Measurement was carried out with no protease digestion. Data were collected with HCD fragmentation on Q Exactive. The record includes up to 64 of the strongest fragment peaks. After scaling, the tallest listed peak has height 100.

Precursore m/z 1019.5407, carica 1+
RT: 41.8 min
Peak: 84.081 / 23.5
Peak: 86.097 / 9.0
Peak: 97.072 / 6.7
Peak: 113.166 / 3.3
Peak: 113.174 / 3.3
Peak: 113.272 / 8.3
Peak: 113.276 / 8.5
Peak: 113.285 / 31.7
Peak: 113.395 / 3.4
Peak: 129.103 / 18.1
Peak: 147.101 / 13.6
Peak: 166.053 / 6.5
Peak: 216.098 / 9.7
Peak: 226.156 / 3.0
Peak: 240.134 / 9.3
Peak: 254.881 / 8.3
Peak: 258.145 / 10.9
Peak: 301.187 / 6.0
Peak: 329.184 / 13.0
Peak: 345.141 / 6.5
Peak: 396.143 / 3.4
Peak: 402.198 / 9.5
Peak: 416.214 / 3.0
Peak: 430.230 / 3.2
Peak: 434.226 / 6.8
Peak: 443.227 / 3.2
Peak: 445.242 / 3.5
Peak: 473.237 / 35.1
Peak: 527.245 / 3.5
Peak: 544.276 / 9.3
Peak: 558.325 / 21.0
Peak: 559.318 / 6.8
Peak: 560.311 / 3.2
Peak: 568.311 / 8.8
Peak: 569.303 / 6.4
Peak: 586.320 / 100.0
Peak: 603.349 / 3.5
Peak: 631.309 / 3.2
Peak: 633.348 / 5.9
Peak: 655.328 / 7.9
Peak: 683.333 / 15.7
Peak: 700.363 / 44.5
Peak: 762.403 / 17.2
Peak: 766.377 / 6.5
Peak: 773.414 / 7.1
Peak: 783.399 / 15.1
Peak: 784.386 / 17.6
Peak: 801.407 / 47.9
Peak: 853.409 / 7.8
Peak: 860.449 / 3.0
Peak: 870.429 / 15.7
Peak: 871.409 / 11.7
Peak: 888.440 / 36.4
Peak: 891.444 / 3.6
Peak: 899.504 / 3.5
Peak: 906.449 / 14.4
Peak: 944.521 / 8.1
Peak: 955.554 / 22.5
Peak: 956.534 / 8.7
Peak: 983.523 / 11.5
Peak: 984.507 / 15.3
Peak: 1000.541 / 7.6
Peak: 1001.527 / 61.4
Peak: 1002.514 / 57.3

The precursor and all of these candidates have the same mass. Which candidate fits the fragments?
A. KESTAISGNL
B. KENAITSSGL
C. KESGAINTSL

Answer: C (KESGAINTSL). Per candidate, the matched b and y ions number 4 for A, 5 for B and 10 for C.

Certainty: firm, 99%
Assignments:
b6 586.32
p-H2O 1001.53
p-NH3 1002.51
b8 801.41
b7 700.36
b9 888.44
b5 473.24
imm K-NH3 84.08
a6 558.33
b8-NH3 784.39
y8 762.40
b9-H2O 870.43
b7-NH3 683.33
b8-H2O 783.40
internal INT 329.18
b9-NH3 871.41
b2 258.15
internal NT 216.10
b4 402.20
imm L/I 86.10
b6-H2O 568.31
a8 773.41
y4 434.23
internal ESGA 345.14
y9 891.44
a5 445.24
a9 860.45
y4-H2O 416.21